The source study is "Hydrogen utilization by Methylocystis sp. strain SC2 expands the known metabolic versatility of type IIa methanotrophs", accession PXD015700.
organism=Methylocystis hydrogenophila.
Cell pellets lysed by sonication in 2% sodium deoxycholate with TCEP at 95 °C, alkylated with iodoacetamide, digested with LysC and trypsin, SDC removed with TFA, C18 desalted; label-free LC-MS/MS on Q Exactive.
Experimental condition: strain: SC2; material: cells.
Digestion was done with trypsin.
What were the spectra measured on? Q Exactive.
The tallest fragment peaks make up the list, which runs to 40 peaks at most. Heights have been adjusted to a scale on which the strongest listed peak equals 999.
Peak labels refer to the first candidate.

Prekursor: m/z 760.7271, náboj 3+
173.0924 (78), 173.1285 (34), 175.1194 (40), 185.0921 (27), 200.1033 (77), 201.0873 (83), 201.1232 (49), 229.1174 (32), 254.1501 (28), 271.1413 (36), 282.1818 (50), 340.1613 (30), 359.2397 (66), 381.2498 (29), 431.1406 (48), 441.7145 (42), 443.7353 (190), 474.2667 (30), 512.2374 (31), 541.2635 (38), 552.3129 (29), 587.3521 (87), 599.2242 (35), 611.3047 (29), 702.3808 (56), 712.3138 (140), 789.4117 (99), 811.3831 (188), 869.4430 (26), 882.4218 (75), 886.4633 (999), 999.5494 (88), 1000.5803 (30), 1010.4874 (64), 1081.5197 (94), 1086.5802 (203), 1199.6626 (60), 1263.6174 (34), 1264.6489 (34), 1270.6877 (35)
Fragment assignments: y1+ +R 175.1194; y3+ +LA 359.2397; y4+ +D 474.2667; y5+ +I 587.3521; y6+ +D 702.3808; y7+ +S 789.4117; y8+ +P 886.4633; y8++ 443.7353; y9+ +L 999.5494; y10+ +S 1086.5802; y11+ +L 1199.6626; y12+ +A 1270.6877; b2+ +AE 201.0873; b4+ +DD 431.1406; b6+ +PA 599.2242; b7+ +L 712.3138; b8+ +V 811.3831; b9+ +A 882.4218; b10+ +Q 1010.4874; b11+ +A 1081.5197; y8-NH3+ 869.4430; b13-H2O+ 1263.6174; a2+ 173.0924; int(LS-CO) 173.1285; int(PS) 185.0921; int(AQ) 200.1033; int(LS) 201.1232; int(DI) 229.1174; int(AQA) 271.1413; int(PAL) 282.1818; int(PALV) 381.2498
Plausible peptides:
#1 AEDDPALVAQALSLPSDIDLAR (confidence 0.99)
Molecular formula: C98H162N26O36
Mass error: -2.2 ppm
Share of listed intensity explained: 92%
Bond coverage: 17 of 21
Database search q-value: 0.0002
Precursor neutral mass: 2279.159 Da
Order not fixed by the main ion series: A1-E2, P5-A6, L20-A21